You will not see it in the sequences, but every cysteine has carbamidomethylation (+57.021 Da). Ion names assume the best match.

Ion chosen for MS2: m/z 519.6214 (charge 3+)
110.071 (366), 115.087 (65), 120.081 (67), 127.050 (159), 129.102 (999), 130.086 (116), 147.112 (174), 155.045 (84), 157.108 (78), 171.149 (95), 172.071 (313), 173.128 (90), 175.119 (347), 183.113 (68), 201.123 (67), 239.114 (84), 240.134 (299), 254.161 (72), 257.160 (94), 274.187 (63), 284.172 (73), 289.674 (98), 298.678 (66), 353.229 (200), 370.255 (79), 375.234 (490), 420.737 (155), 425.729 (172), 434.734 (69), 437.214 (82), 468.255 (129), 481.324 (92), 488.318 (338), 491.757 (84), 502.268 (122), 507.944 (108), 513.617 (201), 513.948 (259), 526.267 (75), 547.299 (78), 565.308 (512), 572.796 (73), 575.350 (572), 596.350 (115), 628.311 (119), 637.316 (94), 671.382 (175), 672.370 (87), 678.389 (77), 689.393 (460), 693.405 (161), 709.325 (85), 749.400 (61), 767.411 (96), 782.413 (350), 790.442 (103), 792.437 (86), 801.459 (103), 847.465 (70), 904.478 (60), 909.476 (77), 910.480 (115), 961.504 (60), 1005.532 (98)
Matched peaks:
  175.119 y1+ +R
  274.187 y2+ +V
  375.234 y3+ +T
  488.318 y4+ +I
  575.350 y5+ +S
  689.393 y6+ +N
  790.442 y7+ +T
  847.465 y8+ +G
  904.478 y9+ +G
  961.504 y10+ +G
  254.161 b2+ +RP
  353.229 b3+ +V
  481.324 b4+ +K
  596.350 b5+ +D
  298.678 b5++
  767.411 b8+ +GGG
  434.734 b9++ +T
  491.757 b10++ +N
  157.108 y1-H2O+
  257.160 y2-NH3+
  671.382 y6-H2O+
  672.370 y6-NH3+
  289.674 b5-H2O++
  749.400 b8-H2O+
  425.729 b9-H2O++
  526.267 b11-H2O++
  513.617 parent-H2O+++
  513.948 parent-NH3+++
  172.071 internal GGG
  173.128 internal SI-CO
  183.113 internal SI-H2O
  201.123 internal SI
Potential peptides:
- RPVKDGGGTNSITVR (99%)
Molecular formula: C64H113N23O22
Mass error: -0.4 ppm
Bond coverage: 13 of 14
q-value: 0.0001
Protein: Multidrug resistance-associated protein 1 (ABCC1, P33527)
Protein's organism: Homo sapiens
Neutral mass: 1555.842 Da
Order not shown by the fragments: R1-P2

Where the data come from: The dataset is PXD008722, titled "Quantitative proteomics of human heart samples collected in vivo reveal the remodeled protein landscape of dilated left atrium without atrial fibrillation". The sample under study is from Homo sapiens. Experimental condition: material: right atrium biopsy; clinical group: mitral valve regurgitation; fraction: 2. Cleaved with trypsin. Tandem mass spectra were obtained on Q Exactive by means of HCD fragmentation.